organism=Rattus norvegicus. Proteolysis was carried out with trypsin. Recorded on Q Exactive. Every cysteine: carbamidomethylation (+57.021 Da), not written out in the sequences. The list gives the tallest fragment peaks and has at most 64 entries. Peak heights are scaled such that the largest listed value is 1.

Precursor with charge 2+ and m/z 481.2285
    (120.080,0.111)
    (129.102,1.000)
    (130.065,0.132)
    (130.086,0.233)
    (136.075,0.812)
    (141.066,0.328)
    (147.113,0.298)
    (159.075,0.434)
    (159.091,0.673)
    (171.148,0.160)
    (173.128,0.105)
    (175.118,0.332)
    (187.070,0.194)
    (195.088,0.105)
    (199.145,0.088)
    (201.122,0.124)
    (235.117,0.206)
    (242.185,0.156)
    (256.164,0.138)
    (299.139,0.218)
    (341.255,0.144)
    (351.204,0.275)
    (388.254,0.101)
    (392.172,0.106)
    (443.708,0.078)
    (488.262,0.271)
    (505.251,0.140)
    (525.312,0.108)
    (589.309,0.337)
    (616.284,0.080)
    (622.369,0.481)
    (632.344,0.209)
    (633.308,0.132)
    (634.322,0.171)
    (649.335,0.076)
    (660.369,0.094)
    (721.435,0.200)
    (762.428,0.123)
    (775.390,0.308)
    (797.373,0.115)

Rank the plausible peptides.
- GEWTHGFK | 0.99

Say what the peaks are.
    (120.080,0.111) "immonium F"
    (129.102,1.000) "y_1-H2O"
    (130.065,0.132) "?"
    (130.086,0.233) "y_1-NH3"
    (136.075,0.812) "?"
    (141.066,0.328) "?"
    (147.113,0.298) "y_1"
    (159.075,0.434) "a_2"
    (159.091,0.673) "immonium W"
    (171.148,0.160) "?"
    (173.128,0.105) "?"
    (175.118,0.332) "?"
    (187.070,0.194) "b_2"
    (195.088,0.105) "?"
    (199.145,0.088) "?"
    (201.122,0.124) "?"
    (235.117,0.206) "?"
    (242.185,0.156) "?"
    (256.164,0.138) "?"
    (299.139,0.218) "?"
    (341.255,0.144) "?"
    (351.204,0.275) "y_3"
    (388.254,0.101) "?"
    (392.172,0.106) "?"
    (443.708,0.078) "?"
    (488.262,0.271) "y_4"
    (505.251,0.140) "?"
    (525.312,0.108) "?"
    (589.309,0.337) "y_5"
    (616.284,0.080) "?"
    (622.369,0.481) "?"
    (632.344,0.209) "?"
    (633.308,0.132) "?"
    (634.322,0.171) "?"
    (649.335,0.076) "?"
    (660.369,0.094) "?"
    (721.435,0.200) "?"
    (762.428,0.123) "?"
    (775.390,0.308) "y_6"
    (797.373,0.115) "?"

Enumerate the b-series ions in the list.
b2.

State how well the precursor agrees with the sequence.
m/z (calc) = 481.2300; error = -3.0 ppm.

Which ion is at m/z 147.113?
m/z 147.113 corresponds to y_1, i.e. the last residue (K), charge 1+.

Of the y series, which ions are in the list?
y1, y3, y4, y5 and y6.